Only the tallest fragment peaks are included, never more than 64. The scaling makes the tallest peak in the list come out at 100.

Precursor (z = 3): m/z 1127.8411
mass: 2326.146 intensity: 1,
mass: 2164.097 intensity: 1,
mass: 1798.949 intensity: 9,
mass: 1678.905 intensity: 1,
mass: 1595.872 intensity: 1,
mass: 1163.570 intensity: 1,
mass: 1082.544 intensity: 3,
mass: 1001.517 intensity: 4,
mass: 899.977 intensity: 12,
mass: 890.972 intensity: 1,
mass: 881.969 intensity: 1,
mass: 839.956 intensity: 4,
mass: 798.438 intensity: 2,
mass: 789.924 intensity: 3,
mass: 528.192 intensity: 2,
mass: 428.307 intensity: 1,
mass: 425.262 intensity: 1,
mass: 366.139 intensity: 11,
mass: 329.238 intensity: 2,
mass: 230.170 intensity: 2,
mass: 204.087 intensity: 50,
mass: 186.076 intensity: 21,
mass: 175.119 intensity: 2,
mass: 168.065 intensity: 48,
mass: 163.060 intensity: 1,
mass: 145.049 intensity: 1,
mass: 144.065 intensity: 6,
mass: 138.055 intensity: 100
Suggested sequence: (tmt)-VVN(HexNAc4Hex6)STTGPGEHLR at M+1 [0.90]
Mods: a TMT 6/10/11-plex tag on the N-terminus and an N-glycan of composition HexNAc4Hex6 on N3
Monoisotopic mass: 3379.4974 Da
Cleavages seen: 4 of 12
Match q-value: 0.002
Source protein: Thrombospondin-1 (Thbs1, P35441)
Residues: 1065-1077
Protein's organism: Mus musculus
Neutral mass: 3380.501 Da (M+1 peak)
Residues whose order the peaks leave open: N3-E10, H11-L12
Ions assigned:
mass: 2326.146 intensity: 1 id: Y4,
mass: 2164.097 intensity: 1 id: Y3,
mass: 1798.949 intensity: 9 id: Y1,
mass: 1678.905 intensity: 1 id: ?,
mass: 1595.872 intensity: 1 id: Y0,
mass: 1163.570 intensity: 1 id: Y4 2+,
mass: 1082.544 intensity: 3 id: Y3 2+,
mass: 1001.517 intensity: 4 id: Y2 2+,
mass: 899.977 intensity: 12 id: Y1 2+,
mass: 890.972 intensity: 1 id: ?,
mass: 881.969 intensity: 1 id: ?,
mass: 839.956 intensity: 4 id: ?,
mass: 798.438 intensity: 2 id: Y0 2+,
mass: 789.924 intensity: 3 id: ?,
mass: 528.192 intensity: 2 id: oxonium Hex2HexNAc,
mass: 428.307 intensity: 1 id: b2,
mass: 425.262 intensity: 1 id: y3,
mass: 366.139 intensity: 11 id: oxonium HexHexNAc,
mass: 329.238 intensity: 2 id: b1,
mass: 230.170 intensity: 2 id: whole tag,
mass: 204.087 intensity: 50 id: oxonium HexNAc,
mass: 186.076 intensity: 21 id: oxonium HexNAc-H2O,
mass: 175.119 intensity: 2 id: y1,
mass: 168.065 intensity: 48 id: oxonium HexNAc-2H2O,
mass: 163.060 intensity: 1 id: ?,
mass: 145.049 intensity: 1 id: ?,
mass: 144.065 intensity: 6 id: oxonium HexNAc fragment,
mass: 138.055 intensity: 100 id: oxonium HexNAc fragment

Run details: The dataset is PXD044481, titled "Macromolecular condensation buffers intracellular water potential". The sample under study is from Mus musculus. Conditions of this sample: material: primary lung fibroblasts; tmt channels: control, hypoosmotic, hyperosmotic, low temperature, high temperature (duplicates) mixed in one run. Digestion: trypsin. Mass spectrometer Q Exactive, fragmentation HCD.